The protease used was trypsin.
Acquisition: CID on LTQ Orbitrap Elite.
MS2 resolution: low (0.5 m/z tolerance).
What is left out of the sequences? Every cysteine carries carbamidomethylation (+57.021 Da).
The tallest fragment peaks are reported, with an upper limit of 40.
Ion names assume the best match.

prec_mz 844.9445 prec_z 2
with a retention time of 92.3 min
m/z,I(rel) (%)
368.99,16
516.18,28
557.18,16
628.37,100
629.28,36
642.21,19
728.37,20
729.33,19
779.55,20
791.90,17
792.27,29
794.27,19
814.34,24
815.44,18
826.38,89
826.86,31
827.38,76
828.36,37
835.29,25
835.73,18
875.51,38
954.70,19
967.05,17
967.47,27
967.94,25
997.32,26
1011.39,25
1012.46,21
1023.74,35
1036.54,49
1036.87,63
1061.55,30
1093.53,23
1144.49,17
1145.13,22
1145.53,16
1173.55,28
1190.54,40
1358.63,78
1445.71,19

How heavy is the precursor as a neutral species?
1687.874 Da, the result of (m/z minus 1.00728) times 2.

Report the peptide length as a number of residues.
Peptide length = 17 residues.

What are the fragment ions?
y6 (516.18), y8 (728.37), y9 (875.51), y11 (1061.55), y12 (1190.54), b6 (628.37), b8 (814.34), b11 (1173.55), b14 (1358.63), b15 (1445.71), p-H2O++ (835.73)

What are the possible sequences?
DINGVESVFVLGGASPK - firm

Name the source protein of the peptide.
Multidrug efflux pump subunit AcrB (GGE66_005727, A0A7W9ZZ41, Rhizobium leguminosarum), residues 585 to 601; it is shared, with other genes numbering 10.

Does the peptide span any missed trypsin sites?
No missed sites.

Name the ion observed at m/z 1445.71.
Peak m/z 1445.71 -> b15: the first 15 residues (DINGVESVFVLGGAS), charge 1+.